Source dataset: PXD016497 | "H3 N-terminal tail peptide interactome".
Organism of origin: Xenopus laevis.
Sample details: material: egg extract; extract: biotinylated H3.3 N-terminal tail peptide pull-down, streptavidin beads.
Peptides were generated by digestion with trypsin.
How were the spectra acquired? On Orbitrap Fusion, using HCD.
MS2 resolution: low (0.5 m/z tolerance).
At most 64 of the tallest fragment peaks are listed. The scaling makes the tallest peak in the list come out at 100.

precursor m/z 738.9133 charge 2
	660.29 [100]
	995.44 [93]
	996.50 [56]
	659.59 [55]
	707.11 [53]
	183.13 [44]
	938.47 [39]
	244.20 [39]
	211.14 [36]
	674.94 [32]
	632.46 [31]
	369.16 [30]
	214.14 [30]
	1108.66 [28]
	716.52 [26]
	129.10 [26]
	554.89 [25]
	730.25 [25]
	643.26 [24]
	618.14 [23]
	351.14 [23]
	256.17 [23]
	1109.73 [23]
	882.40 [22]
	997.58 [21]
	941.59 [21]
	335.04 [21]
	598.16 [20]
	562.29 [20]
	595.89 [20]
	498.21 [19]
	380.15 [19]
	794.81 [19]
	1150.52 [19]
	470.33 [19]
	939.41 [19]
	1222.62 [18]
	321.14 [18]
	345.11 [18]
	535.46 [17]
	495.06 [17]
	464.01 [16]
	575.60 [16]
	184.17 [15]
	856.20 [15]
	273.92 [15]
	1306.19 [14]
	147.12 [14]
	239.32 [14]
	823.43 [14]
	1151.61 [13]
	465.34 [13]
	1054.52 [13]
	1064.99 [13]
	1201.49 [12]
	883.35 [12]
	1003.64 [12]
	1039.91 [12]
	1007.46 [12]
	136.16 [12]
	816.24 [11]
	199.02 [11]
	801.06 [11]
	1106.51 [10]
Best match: SAPLLGPAQHAVSTK
ID confidence: 99%
Calculated mass: 1475.8096 Da | Cleavages seen: 7 of 14 | Observed mass: 1475.812 Da | Order not fixed by the main ion series: S1-A2, P7-V12, S13-T14
Peak annotations: 147.12 y1, 335.04 y3, 938.47 y9, 995.44 y10, 498.21 y10(2+), 1108.66 y11, 554.89 y11(2+), 660.29 y13(2+), 256.17 b3, 369.16 b4, 129.10 y1-H2O, 823.43 y8-H2O, 351.14 b4-H2O, 939.41 y9+i, 996.50 y10+i, 1109.73 y11+i